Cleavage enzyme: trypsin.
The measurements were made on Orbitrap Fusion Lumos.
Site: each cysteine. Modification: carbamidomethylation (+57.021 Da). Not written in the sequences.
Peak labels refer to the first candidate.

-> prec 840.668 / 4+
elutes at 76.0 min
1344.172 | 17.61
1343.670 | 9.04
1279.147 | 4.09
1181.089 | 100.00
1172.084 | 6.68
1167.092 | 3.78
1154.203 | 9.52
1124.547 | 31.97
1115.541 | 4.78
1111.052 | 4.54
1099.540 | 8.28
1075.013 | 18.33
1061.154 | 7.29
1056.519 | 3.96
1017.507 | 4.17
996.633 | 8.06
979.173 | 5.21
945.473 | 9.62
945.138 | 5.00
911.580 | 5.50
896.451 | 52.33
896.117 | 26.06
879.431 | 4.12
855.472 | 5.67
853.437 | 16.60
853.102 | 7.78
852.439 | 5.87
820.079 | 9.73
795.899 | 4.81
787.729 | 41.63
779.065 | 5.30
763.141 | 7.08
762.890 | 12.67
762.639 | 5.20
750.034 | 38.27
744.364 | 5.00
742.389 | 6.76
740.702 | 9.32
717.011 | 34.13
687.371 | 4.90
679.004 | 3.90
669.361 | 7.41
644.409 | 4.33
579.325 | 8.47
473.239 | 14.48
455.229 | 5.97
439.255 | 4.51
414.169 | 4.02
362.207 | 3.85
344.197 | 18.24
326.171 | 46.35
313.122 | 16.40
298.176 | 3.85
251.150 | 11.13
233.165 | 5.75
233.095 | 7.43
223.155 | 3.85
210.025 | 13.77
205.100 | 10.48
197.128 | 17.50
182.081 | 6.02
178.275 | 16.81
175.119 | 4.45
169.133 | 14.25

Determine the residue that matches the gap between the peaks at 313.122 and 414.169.
With a residue mass of 101.048, threonine (T) matches the gap of 101.047.

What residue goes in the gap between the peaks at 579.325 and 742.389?
The difference is 163.064, which corresponds to tyrosine (Y), residue mass 163.063.

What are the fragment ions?
182.081 y1 +Y, 313.122 y2 +M, 414.169 y3 +T, 251.150 b2 +HL, 579.325 b5 +TNL, 742.389 b6 +Y, 855.472 b7 +L, 1099.540 b9 +ED, 795.899 b13^2, 852.439 b14^2 +I, 1017.507 b17^2 +SQD, 1075.013 b18^2 +D, 717.011 b18^3, 1124.547 b19^2 +V, 750.034 b19^3, 1181.089 b20^2 +L, 787.729 b20^3, 820.079 b21^3 +P, 1279.147 b22^2 +V, 853.102 b22^3, 1343.670 b23^2 +E, 896.117 b23^3, 945.138 b24^3 +F, 1115.541 b19-18^2, 1172.084 b20-18^2, 223.155 a2, 169.133 int PV-28, 197.128 int PV, 205.100 int TM-28, 233.095 int TM, 326.171 int PVE, 344.197 int FLT-18, 362.207 int FLT, 439.255 int LPVE, 473.239 int PVEF, 687.371 int PVEFLT, 853.437 b22^3 M+1, 896.451 b23^3 M+1, 945.473 b24^3 M+1, 1344.172 b23^2 M+1

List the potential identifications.
* HLTNLYLEDKPEHISQDDVLPVEFLTMY: confident, 99%

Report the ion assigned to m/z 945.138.
It is b24^3 at m/z 945.138: the first 24 residues (HLTNLYLEDKPEHISQDDVLPVEF), charge 3+.

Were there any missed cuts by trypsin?
No, none.

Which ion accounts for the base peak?
m/z 1181.089: b20^2, the first 20 residues (HLTNLYLEDKPEHISQDDVL), charge 2+.

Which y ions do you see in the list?
y1, y2 and y3.